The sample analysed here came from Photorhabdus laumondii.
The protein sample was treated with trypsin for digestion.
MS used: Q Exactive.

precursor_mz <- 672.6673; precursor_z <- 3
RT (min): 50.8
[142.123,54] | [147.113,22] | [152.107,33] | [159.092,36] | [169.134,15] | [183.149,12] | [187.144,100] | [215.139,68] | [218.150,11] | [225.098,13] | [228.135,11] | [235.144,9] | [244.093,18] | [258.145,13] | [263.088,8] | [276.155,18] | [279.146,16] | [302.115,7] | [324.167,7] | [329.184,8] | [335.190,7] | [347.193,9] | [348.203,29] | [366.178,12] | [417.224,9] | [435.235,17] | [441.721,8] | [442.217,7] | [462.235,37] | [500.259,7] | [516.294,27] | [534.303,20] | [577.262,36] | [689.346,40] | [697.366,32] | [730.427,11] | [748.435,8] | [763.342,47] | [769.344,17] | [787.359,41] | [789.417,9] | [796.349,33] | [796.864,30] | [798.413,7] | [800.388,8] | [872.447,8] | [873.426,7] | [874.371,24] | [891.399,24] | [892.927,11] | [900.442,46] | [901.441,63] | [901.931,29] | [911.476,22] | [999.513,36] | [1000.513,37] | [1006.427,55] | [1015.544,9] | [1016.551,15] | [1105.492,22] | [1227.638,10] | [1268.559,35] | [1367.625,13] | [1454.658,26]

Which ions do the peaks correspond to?
147.113 = y1 | 276.155 = y2 | 462.235 = y3 | 577.262 = y4 | 763.342 = y5 | 891.399 = y6 | 1006.427 = y7 | 1105.492 = y8 | 1268.559 = y9 | 1367.625 = y10 | 1454.658 = y11 | 215.139 = b2 | 748.435 = b7 | 258.145 = y2-18 | 874.371 = y6-17 | 787.359 = y12-18^2 | 730.427 = b7-18 | 187.144 = a2 | 225.098 = internal-HS | 244.093 = internal-DQ | 302.115 = internal-WD | 324.167 = internal-HSV | 348.203 = internal-PIH | 435.235 = internal-PIHS | 534.303 = internal-PIHSV | 697.366 = internal-PIHSVY | 159.092 = imm W

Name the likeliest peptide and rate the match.
LTPIHSVYVDQWDWEK
Match confidence: 99%
Probable second peptide in the scan: DRVEDATLVLNVGDAVEAK (3+, m/z 672.02): 218.150 = y2 | 347.193 = y3 | 689.346 = y7 | 900.442 = b8 | 999.513 = b9 | 1015.544 = y10